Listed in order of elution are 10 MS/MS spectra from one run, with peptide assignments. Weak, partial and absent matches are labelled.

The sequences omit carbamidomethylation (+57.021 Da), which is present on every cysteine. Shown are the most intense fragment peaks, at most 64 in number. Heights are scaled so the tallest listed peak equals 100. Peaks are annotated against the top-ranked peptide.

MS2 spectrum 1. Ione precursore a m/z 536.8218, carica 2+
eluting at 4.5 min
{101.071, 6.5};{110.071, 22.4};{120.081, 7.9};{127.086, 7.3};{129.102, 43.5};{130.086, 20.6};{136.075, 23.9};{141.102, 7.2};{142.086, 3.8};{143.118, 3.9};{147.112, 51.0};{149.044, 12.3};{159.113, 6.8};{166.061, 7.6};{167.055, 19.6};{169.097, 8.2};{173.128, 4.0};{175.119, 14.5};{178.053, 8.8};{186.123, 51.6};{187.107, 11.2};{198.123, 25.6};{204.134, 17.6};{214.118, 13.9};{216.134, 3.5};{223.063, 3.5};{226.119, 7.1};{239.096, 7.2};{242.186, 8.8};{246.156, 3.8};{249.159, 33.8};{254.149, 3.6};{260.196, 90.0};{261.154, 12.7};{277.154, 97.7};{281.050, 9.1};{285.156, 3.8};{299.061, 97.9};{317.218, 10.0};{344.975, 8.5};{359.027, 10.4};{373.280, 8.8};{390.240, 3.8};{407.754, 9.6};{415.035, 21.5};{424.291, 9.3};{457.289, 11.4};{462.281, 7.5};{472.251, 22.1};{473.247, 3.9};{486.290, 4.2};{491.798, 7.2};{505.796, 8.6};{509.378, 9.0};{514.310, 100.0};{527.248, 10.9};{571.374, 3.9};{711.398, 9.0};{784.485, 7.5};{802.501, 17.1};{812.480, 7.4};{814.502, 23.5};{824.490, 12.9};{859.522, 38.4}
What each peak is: no ion series assigned
Proposed sequence: unassigned
Neutral mass: 1071.629 Da

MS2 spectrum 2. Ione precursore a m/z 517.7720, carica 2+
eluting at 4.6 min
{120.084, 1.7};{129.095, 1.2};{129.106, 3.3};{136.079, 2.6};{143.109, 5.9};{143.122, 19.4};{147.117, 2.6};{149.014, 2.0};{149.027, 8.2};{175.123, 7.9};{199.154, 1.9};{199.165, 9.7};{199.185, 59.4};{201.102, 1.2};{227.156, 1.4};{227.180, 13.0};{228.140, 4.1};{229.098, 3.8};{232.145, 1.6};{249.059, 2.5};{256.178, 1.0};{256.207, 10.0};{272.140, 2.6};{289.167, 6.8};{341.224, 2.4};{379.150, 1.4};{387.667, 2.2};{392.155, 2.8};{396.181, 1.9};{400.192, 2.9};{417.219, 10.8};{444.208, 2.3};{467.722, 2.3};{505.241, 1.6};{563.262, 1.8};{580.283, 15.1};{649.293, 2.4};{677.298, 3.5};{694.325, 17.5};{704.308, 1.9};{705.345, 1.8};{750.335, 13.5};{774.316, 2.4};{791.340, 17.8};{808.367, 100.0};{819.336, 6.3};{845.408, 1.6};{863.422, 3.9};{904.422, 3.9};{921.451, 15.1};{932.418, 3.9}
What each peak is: 417.219: y3; 580.283: y4; 694.325: y5; 808.367: y6; 921.451: y7; 400.192: y3-NH3; 677.298: y5-NH3; 791.340: y6-NH3; 904.422: y7-NH3; 392.155: int NNY; 505.241: int INNY
Proposed sequence: IINNYQNR (prob. 99%)
Mods: none; Error: -1.0 ppm; Protein match: EF-hand domain-containing protein (DDB_G0287825, Q54JS1); Species: Dictyostelium discoideum; Neutral mass: 1033.529 Da

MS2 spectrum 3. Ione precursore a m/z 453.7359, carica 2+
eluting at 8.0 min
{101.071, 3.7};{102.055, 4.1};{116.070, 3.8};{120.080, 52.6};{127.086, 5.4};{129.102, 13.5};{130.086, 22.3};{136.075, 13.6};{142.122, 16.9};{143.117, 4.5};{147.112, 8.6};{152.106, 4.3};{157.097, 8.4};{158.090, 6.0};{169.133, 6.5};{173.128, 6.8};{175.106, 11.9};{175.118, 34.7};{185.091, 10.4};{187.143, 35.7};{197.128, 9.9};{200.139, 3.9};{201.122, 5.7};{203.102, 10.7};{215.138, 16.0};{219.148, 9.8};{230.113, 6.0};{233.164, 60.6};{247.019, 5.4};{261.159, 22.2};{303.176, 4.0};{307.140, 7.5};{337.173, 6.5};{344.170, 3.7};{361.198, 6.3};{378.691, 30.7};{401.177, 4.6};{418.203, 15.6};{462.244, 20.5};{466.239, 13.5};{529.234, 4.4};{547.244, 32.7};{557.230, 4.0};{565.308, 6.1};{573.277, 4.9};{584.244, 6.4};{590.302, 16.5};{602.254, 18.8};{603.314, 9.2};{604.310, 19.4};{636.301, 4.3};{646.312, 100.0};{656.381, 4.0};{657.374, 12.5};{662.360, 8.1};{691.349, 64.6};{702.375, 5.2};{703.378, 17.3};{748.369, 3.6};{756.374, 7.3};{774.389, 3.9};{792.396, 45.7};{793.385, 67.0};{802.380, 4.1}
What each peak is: 175.118: y1; 418.203: y3; 547.244: y4; 646.312: y5; 793.385: y6; 261.159: b2; 603.314: b5; 158.090: y1-NH3; 401.177: y3-NH3; 529.234: y4-H2O; 233.164: a2; 102.055: immonium E; 120.080: immonium F
Proposed sequence: IFVENER (prob. 95%)
Mods: none; Error: -3.8 ppm; Protein match: 26S proteasome non-ATPase regulatory subunit 12 (psmD12, Q54UJ0); Species: Dictyostelium discoideum; Neutral mass: 905.457 Da

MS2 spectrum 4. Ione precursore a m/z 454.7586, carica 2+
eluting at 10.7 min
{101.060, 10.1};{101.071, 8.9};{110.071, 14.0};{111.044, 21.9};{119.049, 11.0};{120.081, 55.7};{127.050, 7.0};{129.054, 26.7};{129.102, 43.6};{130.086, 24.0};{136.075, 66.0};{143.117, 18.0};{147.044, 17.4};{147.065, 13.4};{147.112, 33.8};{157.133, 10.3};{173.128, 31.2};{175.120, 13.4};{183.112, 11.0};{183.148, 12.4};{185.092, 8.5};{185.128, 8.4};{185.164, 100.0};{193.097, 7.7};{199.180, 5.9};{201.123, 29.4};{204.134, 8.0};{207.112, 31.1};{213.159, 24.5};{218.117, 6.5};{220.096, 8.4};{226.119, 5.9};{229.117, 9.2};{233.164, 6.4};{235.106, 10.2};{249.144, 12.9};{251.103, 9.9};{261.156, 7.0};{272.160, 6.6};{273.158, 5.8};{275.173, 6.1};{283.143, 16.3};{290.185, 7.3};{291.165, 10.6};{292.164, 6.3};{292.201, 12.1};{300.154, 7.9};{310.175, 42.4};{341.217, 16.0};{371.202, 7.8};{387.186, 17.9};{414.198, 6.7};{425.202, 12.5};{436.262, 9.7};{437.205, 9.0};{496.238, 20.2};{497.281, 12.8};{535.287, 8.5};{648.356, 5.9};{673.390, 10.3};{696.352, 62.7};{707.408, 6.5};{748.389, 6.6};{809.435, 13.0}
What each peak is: 147.112: y1; 310.175: y2; 425.202: y3; 496.238: y4; 696.352: y6; 809.435: y7; 213.159: b2; 129.102: y1-H2O; 130.086: y1-NH3; 292.164: y2-H2O; 185.164: a2; 272.160: int SIA; 300.154: int IAD; 387.186: int SIAD; 136.075: immonium Y
Proposed sequence: VISIADYK (prob. 95%)
Mods: none; Error: +1.3 ppm; Protein match: phosphoenolpyruvate carboxykinase (ATP) (DDB_G0290857, Q54FH4); Species: Dictyostelium discoideum; Neutral mass: 907.503 Da

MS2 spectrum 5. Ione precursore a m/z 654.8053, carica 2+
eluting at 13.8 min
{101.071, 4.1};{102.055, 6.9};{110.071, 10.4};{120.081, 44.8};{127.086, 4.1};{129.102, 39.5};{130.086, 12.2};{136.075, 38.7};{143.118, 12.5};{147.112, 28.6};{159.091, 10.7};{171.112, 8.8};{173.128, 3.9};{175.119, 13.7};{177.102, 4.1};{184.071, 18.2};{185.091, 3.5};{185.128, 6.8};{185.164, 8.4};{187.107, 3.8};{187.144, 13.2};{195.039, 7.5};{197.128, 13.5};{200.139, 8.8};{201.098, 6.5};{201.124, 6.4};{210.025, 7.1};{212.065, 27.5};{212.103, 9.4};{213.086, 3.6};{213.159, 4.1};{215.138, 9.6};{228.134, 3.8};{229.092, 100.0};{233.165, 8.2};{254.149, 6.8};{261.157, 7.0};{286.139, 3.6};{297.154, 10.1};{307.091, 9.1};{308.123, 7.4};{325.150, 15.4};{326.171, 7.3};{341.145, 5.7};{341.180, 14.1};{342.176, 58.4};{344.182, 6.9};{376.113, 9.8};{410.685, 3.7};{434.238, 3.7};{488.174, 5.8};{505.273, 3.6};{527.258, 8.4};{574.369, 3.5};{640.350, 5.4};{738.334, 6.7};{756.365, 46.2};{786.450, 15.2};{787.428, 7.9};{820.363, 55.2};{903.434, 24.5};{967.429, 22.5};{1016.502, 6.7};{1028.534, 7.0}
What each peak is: 147.112: y1; 820.363: y6; 410.685: y6++; 967.429: y7; 229.092: b2; 342.176: b3; 129.102: y1-H2O; 130.086: y1-NH3; 756.365: y6-CH4SO; 903.434: y7-CH4SO; 212.065: b2-NH3; 325.150: b3-NH3; 201.098: a2; 200.139: int NL-CO; 212.103: int PN; 228.134: int NL; 233.165: int LF-CO; 261.157: int LF; 341.145: int PNE; 102.055: immonium E; 120.081: immonium F; 159.091: immonium W
Proposed sequence: NNLFPNEM(ox)WK (prob. 65%)
Neutral mass: 1307.596 Da

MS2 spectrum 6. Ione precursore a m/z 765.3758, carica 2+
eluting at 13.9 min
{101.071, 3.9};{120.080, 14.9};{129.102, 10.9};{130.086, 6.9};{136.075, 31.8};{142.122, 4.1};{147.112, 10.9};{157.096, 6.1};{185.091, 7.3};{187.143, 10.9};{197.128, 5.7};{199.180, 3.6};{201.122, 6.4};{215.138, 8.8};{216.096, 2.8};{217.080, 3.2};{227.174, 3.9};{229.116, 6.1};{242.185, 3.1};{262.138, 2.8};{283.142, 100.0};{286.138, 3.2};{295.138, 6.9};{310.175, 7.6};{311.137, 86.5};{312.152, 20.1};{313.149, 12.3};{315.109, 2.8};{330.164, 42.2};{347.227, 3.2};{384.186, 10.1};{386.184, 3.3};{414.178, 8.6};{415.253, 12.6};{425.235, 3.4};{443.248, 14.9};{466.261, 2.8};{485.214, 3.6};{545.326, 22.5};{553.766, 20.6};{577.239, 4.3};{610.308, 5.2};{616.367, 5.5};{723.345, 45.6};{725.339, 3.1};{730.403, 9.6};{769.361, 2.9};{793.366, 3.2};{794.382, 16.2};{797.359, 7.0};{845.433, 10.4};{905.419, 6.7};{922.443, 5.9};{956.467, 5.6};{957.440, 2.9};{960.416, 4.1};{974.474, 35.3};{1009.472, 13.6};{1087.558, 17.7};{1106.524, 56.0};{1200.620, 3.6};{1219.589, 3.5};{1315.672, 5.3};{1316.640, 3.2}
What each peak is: 147.112: y1; 310.175: y2; 466.261: y4; 723.345: y6; 794.382: y7; 922.443: y8; 1009.472: y9; 1106.524: y10; 553.766: y10++; 610.308: y11++; 311.137: b2; 129.102: y1-H2O; 130.086: y1-NH3; 905.419: y8-NH3; 283.142: a2; 157.096: int GV; 185.091: int PS; 216.096: int SQ; 295.138: int PSQ-H2O; 313.149: int PSQ; 315.109: int PCG; 384.186: int PSQA; 414.178: int PCGV; 577.239: int PCGVY; 101.071: immonium Q; 120.080: immonium F; 136.075: immonium Y
Proposed sequence: YFIPSQAPCGVYK (prob. 99%)
Mods: only the fixed ones; Error: -0.9 ppm; Protein match: Large ribosomal subunit protein mL46 (DDB_G0290311, Q54G88); Species: Dictyostelium discoideum; Neutral mass: 1528.737 Da

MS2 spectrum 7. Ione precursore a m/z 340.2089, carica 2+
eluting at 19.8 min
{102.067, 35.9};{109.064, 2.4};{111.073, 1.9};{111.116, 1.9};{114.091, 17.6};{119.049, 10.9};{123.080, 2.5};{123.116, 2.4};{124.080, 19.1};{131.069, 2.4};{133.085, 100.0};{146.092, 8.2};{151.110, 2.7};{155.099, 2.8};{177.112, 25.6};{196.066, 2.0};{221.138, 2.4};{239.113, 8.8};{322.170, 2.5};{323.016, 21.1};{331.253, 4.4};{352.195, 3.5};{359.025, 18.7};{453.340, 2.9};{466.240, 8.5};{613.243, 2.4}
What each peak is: no ion series assigned
Proposed sequence: unassigned
Neutral mass: 678.403 Da

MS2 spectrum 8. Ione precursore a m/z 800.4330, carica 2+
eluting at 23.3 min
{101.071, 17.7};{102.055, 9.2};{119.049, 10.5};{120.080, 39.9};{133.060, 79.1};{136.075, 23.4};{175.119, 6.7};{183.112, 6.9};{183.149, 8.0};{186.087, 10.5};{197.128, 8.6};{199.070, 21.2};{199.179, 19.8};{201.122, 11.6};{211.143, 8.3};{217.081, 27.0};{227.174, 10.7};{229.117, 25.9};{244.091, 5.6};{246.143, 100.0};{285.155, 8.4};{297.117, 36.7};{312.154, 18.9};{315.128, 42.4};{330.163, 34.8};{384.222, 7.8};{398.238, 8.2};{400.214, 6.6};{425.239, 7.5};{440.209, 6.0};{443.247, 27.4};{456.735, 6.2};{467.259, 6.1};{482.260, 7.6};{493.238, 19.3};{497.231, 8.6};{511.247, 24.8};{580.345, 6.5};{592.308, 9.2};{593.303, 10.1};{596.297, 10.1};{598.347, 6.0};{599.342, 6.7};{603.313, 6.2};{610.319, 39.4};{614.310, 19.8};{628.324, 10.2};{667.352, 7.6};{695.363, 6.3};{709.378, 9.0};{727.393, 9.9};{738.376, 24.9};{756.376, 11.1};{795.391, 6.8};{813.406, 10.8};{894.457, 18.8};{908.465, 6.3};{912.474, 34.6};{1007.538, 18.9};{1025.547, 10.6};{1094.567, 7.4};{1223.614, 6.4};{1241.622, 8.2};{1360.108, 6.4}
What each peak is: 133.060: y1; 246.143: y2; 315.128: b3; 628.324: b6; 756.376: b8; 813.406: b9; 912.474: b10; 1025.547: b11; 1241.622: b13; 229.117: y2-NH3; 297.117: b3-H2O; 511.247: b5-H2O; 610.319: b6-H2O; 738.376: b8-H2O; 795.391: b9-H2O; 894.457: b10-H2O; 1007.538: b11-H2O; 1094.567: b12-H2O; 1223.614: b13-H2O; 102.055: a1; 183.112: int TV-H2O; 186.087: int GQ; 199.070: int SE-H2O; 199.179: int IL-CO; 201.122: int TV; 217.081: int SE; 227.174: int IL; 285.155: int VGAG; 312.154: int ISE-H2O; 330.163: int ISE; 400.214: int GQLT; 443.247: int ISEI; 101.071: immonium Q
Proposed sequence: EGQLTVGAGVISEILN (prob. 99%)
Mods: none; Error: -0.1 ppm; Protein match: Elongation factor Tu, mitochondrial (tufm, Q54HB2); Species: Dictyostelium discoideum; Neutral mass: 1598.851 Da

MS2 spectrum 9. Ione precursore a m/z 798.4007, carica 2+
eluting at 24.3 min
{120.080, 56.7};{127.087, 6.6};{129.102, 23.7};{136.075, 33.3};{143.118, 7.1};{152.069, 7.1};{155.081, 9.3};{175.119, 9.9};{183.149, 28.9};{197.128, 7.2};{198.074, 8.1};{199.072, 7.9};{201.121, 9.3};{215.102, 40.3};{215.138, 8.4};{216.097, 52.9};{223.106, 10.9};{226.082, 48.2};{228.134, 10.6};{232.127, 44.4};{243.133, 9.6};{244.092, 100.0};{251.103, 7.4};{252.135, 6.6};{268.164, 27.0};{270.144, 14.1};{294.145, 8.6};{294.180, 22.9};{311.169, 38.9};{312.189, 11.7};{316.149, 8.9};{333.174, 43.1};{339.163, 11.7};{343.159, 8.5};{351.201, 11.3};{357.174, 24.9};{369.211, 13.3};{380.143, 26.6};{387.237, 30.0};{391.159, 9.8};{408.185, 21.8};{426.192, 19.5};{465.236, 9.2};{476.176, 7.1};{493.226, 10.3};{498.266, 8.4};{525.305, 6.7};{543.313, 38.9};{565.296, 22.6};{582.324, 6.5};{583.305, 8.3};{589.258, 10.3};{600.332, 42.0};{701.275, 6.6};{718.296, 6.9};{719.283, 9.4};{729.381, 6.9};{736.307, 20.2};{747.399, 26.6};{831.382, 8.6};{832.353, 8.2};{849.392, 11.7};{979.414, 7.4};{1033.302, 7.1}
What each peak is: 232.127: y2; 333.174: y3; 543.313: y5; 600.332: y6; 747.399: y7; 244.092: b2; 357.174: b3; 736.307: b6; 849.392: b7; 215.102: y2-NH3; 316.149: y3-NH3; 525.305: y5-H2O; 582.324: y6-H2O; 583.305: y6-NH3; 729.381: y7-H2O; 226.082: b2-H2O; 339.163: b3-H2O; 426.192: b4-H2O; 589.258: b5-H2O; 718.296: b6-H2O; 719.283: b6-NH3; 831.382: b7-H2O; 216.097: a2; 127.087: int GP-CO; 155.081: int GP; 197.128: int LT-H2O; 201.121: int IS; 215.138: int LT; 223.106: int SY-CO; 228.134: int NI; 243.133: int EI; 251.103: int SY; 268.164: int GPL; 294.180: int PLT-H2O; 312.189: int PLT; 369.211: int GPLT; 380.143: int SYE; 493.226: int ISYE; 120.080: immonium F; 136.075: immonium Y
Proposed sequence: ENISYEIFGPLTNV (prob. 99%)
Mods: none; Error: -0.7 ppm; Protein match: Flavohemoprotein A (fhbA, Q9UAG7); Species: Dictyostelium discoideum; Neutral mass: 1594.787 Da

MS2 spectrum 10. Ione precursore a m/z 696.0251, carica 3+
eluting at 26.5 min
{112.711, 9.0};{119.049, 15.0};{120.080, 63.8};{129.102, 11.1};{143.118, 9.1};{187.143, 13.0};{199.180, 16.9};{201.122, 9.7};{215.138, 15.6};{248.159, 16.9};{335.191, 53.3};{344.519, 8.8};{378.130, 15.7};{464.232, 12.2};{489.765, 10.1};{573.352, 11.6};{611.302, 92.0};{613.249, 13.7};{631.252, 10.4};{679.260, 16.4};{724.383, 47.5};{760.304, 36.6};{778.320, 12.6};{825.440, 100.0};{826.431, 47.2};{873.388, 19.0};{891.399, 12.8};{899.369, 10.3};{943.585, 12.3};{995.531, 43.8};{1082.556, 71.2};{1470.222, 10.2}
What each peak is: 248.159: y2; 335.191: y3; 464.232: y4; 611.302: y5; 724.383: y6; 825.440: y7; 995.531: y9; 1082.556: y10; 378.130: b3; 679.260: b6; 778.320: b7; 891.399: b8; 129.102: y1-H2O; 489.765: y9-NH3++; 760.304: b7-H2O; 873.388: b8-H2O; 187.143: int IT-CO; 201.122: int TV; 215.138: int IT; 120.080: immonium F
Proposed sequence: FDDAETVLISGITLFESTK (prob. 99%)
Mods: none; Error: +0.8 ppm; Protein match: Uncharacterized protein (DDB_G0270470, Q55EC2); Species: Dictyostelium discoideum; Neutral mass: 2085.053 Da

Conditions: Organisms in this study: Dictyostelium discoideum and Salmonella enterica subsp. enterica serovar Typhimurium str. 14028S. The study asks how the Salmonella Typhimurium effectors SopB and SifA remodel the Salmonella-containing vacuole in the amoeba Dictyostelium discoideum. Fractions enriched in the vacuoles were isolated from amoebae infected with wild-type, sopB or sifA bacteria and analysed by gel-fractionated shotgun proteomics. The sample: fraction: gel slice 6. Digestion enzyme: trypsin. Precursors were fragmented using HCD; instrument: Q Exactive.